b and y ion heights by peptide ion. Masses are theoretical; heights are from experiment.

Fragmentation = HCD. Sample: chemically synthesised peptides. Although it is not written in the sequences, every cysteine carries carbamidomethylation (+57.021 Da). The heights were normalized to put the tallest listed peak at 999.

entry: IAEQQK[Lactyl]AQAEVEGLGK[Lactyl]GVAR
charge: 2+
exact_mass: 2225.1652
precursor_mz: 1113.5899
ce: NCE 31
|| mz || RelativeIntensity || annotation ||
|| 175.12 || 615 || y1 ||
|| 185.13 || 355 || b2 ||
|| 246.16 || 460 || y2 ||
|| 314.17 || 198 || b3 ||
|| 402.25 || 188 || y4 ||
|| 442.23 || 999 || b4 ||
|| 529.30 || 38 || y10²⁺ ||
|| 570.29 || 80 || b5 ||
|| 602.36 || 157 || y5 ||
|| 659.38 || 218 || y6 ||
|| 770.40 || 245 || b6 ||
|| 784.40 || 172 || b14²⁺ ||
|| 829.49 || 827 || y8 ||
|| 841.44 || 191 || b7 ||
|| 958.53 || 329 || y9 ||
|| 969.50 || 306 || b8 ||
|| 1021.53 || 209 || y18²⁺ ||
|| 1040.54 || 130 || b9 ||
|| 1057.60 || 373 || y10 ||
|| 1186.64 || 324 || y11 ||
|| 1257.68 || 948 || y12 ||
|| 1385.74 || 49 || y13 ||
|| 1456.78 || 524 || y14 ||
|| 1656.89 || 104 || y15 ||
|| 1784.95 || 77 || y16 ||

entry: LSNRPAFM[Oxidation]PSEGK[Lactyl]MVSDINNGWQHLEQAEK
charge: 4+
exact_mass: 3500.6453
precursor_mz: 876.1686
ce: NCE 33
|| mz || RelativeIntensity || annotation ||
|| 147.11 || 296 || y1 ||
|| 201.12 || 134 || b2 ||
|| 276.16 || 166 || y2 ||
|| 315.17 || 74 || b3 ||
|| 347.19 || 219 || y3 ||
|| 393.72 || 166 || b7²⁺ ||
|| 467.23 || 316 || b8²⁺ ||
|| 471.27 || 249 || b4 ||
|| 475.25 || 136 || y4 ||
|| 604.29 || 264 || y5 ||
|| 613.30 || 67 || y10²⁺ ||
|| 639.36 || 156 || b6 ||
|| 670.32 || 45 || y11²⁺ ||
|| 717.38 || 233 || y6 ||
|| 727.34 || 111 || y12²⁺ ||
|| 752.37 || 239 || b13²⁺ ||
|| 783.89 || 175 || y13²⁺ ||
|| 786.43 || 686 || b7 ||
|| 854.44 || 478 || y7 ||
|| 857.07 || 86 || y22³⁺ ||
|| 867.42 || 58 || b15²⁺ ||
|| 884.92 || 432 || y15²⁺ ||
|| 933.46 || 999 || b8 ||
|| 934.45 || 825 || y16²⁺ ||
|| 982.50 || 177 || y8 ||
|| 999.97 || 312 || y17²⁺ ||
|| 1100.03 || 68 || y18²⁺ ||
|| 1117.55 || 97 || b10 ||
|| 1128.54 || 187 || y19²⁺ ||
|| 1168.57 || 131 || y9 ||
|| 1225.60 || 292 || y10 ||
|| 1246.59 || 120 || b11 ||
|| 1285.10 || 127 || y22²⁺ ||
|| 1303.61 || 100 || b12 ||
|| 1339.64 || 174 || y11 ||
|| 1453.68 || 244 || y12 ||
|| 1503.73 || 64 || b13 ||
|| 1768.82 || 130 || y15 ||

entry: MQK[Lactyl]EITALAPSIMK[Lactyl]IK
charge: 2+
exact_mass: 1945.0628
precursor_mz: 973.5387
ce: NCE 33
|| mz || RelativeIntensity || annotation ||
|| 147.11 || 156 || y1 ||
|| 260.11 || 350 || b2 ||
|| 260.20 || 75 || y2 ||
|| 460.22 || 999 || b3 ||
|| 460.31 || 130 || y3 ||
|| 589.27 || 662 || b4 ||
|| 702.35 || 129 || b5 ||
|| 803.40 || 72 || b6 ||
|| 874.43 || 89 || b7 ||
|| 987.52 || 88 || b8 ||

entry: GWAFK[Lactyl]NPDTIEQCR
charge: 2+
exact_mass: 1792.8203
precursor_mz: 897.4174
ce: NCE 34
|| mz || RelativeIntensity || annotation ||
|| 175.12 || 504 || y1 ||
|| 244.11 || 972 || b2 ||
|| 315.15 || 999 || b3 ||
|| 662.33 || 173 || b5 ||

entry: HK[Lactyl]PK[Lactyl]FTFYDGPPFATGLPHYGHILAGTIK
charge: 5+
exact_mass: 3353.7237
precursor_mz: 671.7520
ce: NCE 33
|| mz || RelativeIntensity || annotation ||
|| 147.11 || 999 || y1 ||
|| 338.18 || 643 || b2 ||
|| 442.24 || 460 || b6²⁺ ||
|| 605.34 || 342 || y11²⁺ ||
|| 635.35 || 660 || b4 ||
|| 653.87 || 484 || y12²⁺ ||
|| 664.04 || 749 || y19³⁺ ||
|| 789.44 || 363 || y15²⁺ ||
|| 824.96 || 614 || y16²⁺ ||
|| 898.50 || 667 || y17²⁺ ||
|| 909.55 || 437 || y9 ||
|| 947.02 || 956 || y18²⁺ ||
|| 1030.54 || 534 || b7 ||
|| 1306.73 || 334 || y12 ||

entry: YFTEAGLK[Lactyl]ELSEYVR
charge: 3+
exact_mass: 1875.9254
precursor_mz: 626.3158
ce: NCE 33
|| mz || RelativeIntensity || annotation ||
|| 175.12 || 344 || y1 ||
|| 274.19 || 66 || y2 ||
|| 311.14 || 131 || b2 ||
|| 327.17 || 38 || y5²⁺ ||
|| 412.19 || 38 || b3 ||
|| 437.25 || 316 || y3 ||
|| 548.29 || 70 || y8²⁺ ||
|| 566.29 || 284 || y4 ||
|| 653.33 || 999 || y5 ||
|| 669.29 || 65 || b6 ||
|| 766.41 || 607 || y6 ||
|| 782.37 || 106 || b7 ||
|| 895.45 || 794 || y7 ||
|| 982.49 || 34 || b8 ||
|| 1095.57 || 225 || y8 ||
|| 1265.67 || 77 || y10 ||
|| 1336.71 || 38 || y11 ||